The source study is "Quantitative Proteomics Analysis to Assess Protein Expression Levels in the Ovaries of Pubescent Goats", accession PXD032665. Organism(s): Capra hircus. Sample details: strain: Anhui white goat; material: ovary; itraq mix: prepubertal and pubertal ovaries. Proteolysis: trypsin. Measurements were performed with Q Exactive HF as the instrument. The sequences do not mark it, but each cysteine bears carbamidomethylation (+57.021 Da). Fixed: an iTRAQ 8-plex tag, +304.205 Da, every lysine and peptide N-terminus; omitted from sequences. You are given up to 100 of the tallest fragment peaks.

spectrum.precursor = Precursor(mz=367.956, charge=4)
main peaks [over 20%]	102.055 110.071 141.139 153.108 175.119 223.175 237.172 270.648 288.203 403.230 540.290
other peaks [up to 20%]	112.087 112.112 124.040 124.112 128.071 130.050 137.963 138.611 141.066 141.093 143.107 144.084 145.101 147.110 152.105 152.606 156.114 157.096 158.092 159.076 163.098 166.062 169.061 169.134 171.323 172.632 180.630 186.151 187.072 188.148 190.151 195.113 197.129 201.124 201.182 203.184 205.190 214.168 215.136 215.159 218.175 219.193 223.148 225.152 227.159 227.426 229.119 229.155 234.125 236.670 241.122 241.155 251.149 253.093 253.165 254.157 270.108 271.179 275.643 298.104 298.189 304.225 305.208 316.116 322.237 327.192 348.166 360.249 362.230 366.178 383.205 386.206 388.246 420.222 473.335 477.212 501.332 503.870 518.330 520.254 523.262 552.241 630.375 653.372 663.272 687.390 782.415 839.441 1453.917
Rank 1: T[Dehydrated]LEGELHDLR, 85%
Calculated monoisotopic mass: 1467.7988 Da
Explained intensity: 44%
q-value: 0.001
Order taken from the database: none
Fragment matches:
102.055	E immonium
110.071	H immonium
112.087	R-NH3 immonium
158.092	y1-NH3
175.119	y1
270.648	y4²⁺
271.179	y2-NH3
288.203	y2
298.104	int EGE-H2O
316.116	int EGE
327.192	y5²⁺
366.178	int LHD
386.206	y3-NH3
388.246	b1
403.230	y3
420.222	y7²⁺
473.335	a2
501.332	b2
523.262	y4-NH3
540.290	y4
630.375	b3
653.372	y5
687.390	b4
782.415	y6
839.441	y7